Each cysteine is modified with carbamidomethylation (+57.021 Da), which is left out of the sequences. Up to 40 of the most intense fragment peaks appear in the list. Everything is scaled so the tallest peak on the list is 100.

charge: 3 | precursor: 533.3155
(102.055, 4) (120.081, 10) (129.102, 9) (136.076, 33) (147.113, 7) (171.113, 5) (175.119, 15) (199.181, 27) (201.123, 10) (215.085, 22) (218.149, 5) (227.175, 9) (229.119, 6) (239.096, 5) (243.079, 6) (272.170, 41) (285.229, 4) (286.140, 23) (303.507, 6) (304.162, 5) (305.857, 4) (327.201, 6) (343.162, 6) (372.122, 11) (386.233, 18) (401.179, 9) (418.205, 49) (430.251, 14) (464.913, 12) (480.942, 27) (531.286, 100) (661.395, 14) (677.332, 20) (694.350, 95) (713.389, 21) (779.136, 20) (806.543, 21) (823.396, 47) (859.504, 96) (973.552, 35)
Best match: IIAVDINPTKFPAAK (prob. 0.99)
Mods: none; Calculated mass: 1596.9239 Da; Error: +0.5 ppm; Matched intensity: 33%; Taxon: Chlamydomonas reinhardtii
Fragment matches: immonium F (120.081), y_1-H2O (129.102), y_1 (147.113), a_2 (199.181), y_2-NH3 (201.123), y_2 (218.149), b_2 (227.175), int. AVD (286.140), int. PTK (327.201), int. DIN (343.162), y_4 (386.233), y_8(2+) (430.251), y_6 (661.395), y_8 (859.504), y_9 (973.552)

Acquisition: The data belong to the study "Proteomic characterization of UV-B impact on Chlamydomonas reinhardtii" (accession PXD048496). Sample origin: Chlamydomonas reinhardtii. The sample: material: cells, membrane-enriched pellet; treatment: UV-B; time: 16 h; medium: High Salt Medium. Enzyme used for proteolysis: trypsin. Instrument: Q Exactive HF.